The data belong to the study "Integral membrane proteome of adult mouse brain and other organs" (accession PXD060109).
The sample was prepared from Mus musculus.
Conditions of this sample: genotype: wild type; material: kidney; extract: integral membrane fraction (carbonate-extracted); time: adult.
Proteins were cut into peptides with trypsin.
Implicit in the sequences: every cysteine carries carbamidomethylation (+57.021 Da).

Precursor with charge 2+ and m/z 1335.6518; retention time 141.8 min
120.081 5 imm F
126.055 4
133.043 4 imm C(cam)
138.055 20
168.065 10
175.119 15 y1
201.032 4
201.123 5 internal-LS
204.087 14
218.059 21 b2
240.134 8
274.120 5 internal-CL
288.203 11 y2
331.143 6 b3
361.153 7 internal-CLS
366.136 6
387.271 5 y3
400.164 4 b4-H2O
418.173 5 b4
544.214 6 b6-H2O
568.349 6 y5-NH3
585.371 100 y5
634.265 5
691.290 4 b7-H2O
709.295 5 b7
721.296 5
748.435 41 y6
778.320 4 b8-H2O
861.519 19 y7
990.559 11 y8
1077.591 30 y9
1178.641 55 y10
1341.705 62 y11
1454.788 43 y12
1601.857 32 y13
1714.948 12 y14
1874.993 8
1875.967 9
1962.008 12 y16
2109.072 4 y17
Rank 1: GCLSGSFSCLFLYTSELYPTVLR
Confidence in the match: 99%
Theoretical neutral mass: 2669.2869 Da
Precursor error: +0.8 ppm
Explained intensity: 85%
Protein: Organic anion transporter 3 (Slc22a8, O88909)
Protein positions: 420-442
Neutral mass: 2669.289 Da
Order not shown by the fragments: G1-C2, G5-S6, S8-C9, P19-T20